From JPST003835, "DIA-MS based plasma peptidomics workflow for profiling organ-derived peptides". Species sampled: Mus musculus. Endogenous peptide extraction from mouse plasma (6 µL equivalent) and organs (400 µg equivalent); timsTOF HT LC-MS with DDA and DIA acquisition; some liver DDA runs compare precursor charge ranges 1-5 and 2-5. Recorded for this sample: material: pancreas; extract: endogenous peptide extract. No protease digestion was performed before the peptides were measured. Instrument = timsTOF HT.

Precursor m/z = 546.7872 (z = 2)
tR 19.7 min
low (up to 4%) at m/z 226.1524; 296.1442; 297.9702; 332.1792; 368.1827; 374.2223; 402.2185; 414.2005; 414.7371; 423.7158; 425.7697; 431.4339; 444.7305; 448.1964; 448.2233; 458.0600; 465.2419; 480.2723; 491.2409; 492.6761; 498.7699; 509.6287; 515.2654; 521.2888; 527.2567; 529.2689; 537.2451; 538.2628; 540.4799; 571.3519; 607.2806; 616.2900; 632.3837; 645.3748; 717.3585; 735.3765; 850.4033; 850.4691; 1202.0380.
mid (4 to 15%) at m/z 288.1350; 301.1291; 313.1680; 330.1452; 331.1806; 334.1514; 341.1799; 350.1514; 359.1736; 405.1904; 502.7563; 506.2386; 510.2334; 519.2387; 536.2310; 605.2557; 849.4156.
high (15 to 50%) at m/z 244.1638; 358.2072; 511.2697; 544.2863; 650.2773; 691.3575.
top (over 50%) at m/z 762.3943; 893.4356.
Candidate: AKMAFWNPK - 0.99
Calculated monoisotopic mass: 1091.5586 Da | Error: +1.1 ppm | Matched intensity: 77% | Bond coverage: 7 of 8 | Protein match: Glutathione S-transferase Mu 2 (Gstm2, P15626) | Position in protein: 210-218 | Protein's organism: Mus musculus | Residues whose order the peaks leave open: P8-K9
Matched peaks: 244.1638 (y2), 301.1291 (internal WN), 313.1680 (b3-H2O), 331.1806 (b3), 341.1799 (y3-NH3), 350.1514 (internal MAF), 358.2072 (y3), 359.1736 (b6-H2O²⁺), 368.1827 (b6²⁺), 374.2223 (a4), 402.2185 (b4), 405.1904 (internal AFW), 448.1964 (internal FWN), 502.7563 (y8-NH3²⁺), 511.2697 (y8²⁺), 519.2387 (internal AFWN), 527.2567 (y4-NH3), 536.2310 (internal MAFW), 538.2628 (parent-NH3²⁺), 544.2863 (y4), 691.3575 (y5), 717.3585 (b6-H2O), 735.3765 (b6), 762.3943 (y6), 849.4156 (b7), 893.4356 (y7)